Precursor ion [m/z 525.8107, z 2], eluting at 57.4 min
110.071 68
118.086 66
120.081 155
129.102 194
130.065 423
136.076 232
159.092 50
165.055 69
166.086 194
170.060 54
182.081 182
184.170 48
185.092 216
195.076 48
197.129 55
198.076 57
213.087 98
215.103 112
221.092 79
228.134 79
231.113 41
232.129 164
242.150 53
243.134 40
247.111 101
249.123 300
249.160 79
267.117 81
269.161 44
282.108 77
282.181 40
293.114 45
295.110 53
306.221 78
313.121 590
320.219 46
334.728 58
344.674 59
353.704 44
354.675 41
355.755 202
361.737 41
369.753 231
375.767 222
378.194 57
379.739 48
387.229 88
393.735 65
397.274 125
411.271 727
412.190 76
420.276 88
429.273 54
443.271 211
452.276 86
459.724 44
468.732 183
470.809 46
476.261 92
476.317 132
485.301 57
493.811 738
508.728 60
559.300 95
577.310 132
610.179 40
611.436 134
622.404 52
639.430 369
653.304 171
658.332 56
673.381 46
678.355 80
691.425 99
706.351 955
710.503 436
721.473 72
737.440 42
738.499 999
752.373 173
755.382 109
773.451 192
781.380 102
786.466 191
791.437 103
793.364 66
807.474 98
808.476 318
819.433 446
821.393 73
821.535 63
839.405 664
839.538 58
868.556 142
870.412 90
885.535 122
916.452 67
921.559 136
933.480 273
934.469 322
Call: KRLGALVM[Oxidation]F
Posterior probability: 90%
Close rivals: n/a
Modified residues: oxidation on M8
Calculated mass: 1049.6056 Da
Error: +1.2 ppm
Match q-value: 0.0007
Organism: Homo sapiens
Measured neutral mass: 1049.607 Da
Fragment assignments: 738.499 [b7] | 493.811 [precursor-CH4SO^2+] | 313.121 [y2] | 710.503 [a7] | 639.430 [b6] | 249.123 [y2-CH4SO] | 369.753 [b7^2+] | 443.271 [b8^2+] | 166.086 [y1] | 120.081 [imm(F)] | 611.436 [a6] | 885.535 [b8] | 412.190 [y3] | 721.473 [b7-NH3] | 821.535 [b8-CH4SO] | 295.110 [y2-H2O] | 622.404 [b6-NH3] | 320.219 [b6^2+]

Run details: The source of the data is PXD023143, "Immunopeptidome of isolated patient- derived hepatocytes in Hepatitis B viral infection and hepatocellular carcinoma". In terms of species, the sample is from Homo sapiens. Sample details: extract: HLA-I bound peptides (immunoprecipitation). Which protease was used? None; the peptides were measured undigested. Fragmentation: HCD; instrument: Orbitrap Fusion Lumos.